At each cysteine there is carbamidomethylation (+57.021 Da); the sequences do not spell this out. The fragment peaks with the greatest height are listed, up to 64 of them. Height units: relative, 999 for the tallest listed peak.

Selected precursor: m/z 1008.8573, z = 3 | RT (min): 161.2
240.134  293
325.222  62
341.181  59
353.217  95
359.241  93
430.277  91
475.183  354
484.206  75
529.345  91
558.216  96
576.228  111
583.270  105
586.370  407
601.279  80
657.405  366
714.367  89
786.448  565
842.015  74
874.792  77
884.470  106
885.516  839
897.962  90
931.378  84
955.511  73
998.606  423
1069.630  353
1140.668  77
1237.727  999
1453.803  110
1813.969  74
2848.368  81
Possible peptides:
#1 ESGIDVIGLAAGEPDFDTPAAIVEAGVAALR - near certain
Mods: none; Chemical formula: C133H214N34O46; Explained intensity: 90%; Bonds covered: 16 of 30; Measured neutral mass: 3023.550 Da; Stretches of unproven order: E1-V6, G8-L9, A11-F16, D17-T18, A29-R31
Labelled peaks:
  359.241 y3
  430.277 y4
  529.345 y5
  586.370 y6
  657.405 y7
  786.448 y8
  885.516 y9
  998.606 y10
  1069.630 y11
  1140.668 y12
  1237.727 y13
  1453.803 y15
  601.279 b6
  714.367 b7
  884.470 b9
  955.511 b10
  484.206 b5-18
  583.270 b6-18
  240.134 PAA internal
  341.181 TPAA internal
  353.217 PAAI internal
  475.183 PDFD internal
  576.228 PDFDT internal

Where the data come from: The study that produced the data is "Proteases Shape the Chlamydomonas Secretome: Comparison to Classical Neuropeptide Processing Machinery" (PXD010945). The sample material stems from Chlamydomonas reinhardtii. Conditions of this sample: material: soluble secretome of mating gametes; extract: SDS-PAGE gel slice, tryptic digest. The digestion used trypsin. Acquisition instrument: Orbitrap Fusion.